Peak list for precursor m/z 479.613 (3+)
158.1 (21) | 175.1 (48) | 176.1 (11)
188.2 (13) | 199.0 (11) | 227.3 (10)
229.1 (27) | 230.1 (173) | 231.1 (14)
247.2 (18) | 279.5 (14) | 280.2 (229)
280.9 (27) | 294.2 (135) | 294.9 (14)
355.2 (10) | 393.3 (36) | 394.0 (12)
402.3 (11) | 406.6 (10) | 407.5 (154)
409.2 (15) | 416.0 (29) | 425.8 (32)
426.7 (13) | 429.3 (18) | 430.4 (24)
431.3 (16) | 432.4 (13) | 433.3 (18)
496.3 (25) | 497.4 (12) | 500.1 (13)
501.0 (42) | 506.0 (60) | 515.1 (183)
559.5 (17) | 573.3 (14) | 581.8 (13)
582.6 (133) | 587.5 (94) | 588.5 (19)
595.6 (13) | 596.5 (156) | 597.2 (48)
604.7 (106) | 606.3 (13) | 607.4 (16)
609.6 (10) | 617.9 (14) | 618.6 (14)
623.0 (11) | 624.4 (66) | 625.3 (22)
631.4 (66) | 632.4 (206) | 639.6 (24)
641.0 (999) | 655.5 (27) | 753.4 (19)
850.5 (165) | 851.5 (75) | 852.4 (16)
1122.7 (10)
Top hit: [TMT6plex]-K[TMT6plex]PEQSYAR (0.99)
Mods: a TMT 6/10/11-plex tag on the N-terminus and a TMT 6/10/11-plex tag on K1
Chemical formula: C58[13C]8H107N15[15N]2O18
Calculated mass: 1435.8189 Da
Share of listed intensity explained: 33%
Backbone bonds with an ion: 6 of 7
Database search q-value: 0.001
Peak identities: 158.1 y_1-NH3 | 175.1 y_1 | 229.1 y_2-NH3 | 294.2 b_1++ | 407.5 b_3++ | 425.8 y_7++ | 496.3 y_4 | 506.0 b_5-H2O++ | 515.1 b_5++ | 587.5 b_1 | 588.5 b_1 isotope | 596.5 b_6++ | 624.4 y_5 | 625.3 y_5 isotope | 850.5 y_7 | 851.5 y_7 isotope

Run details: The sample derives from Pelagomonas calceolata. The sample: strain: CCMP1756; material: cells; medium: Aquil synthetic seawater; mixed conditions: iron replete, deplete and resupply at high and low light, day and night, plus pooled reference; fraction: 10. Proteolysis: trypsin. Instrument used: LTQ Orbitrap Velos. Fragmentation used: CID. The fragment scans are low resolution (about ±0.5 m/z).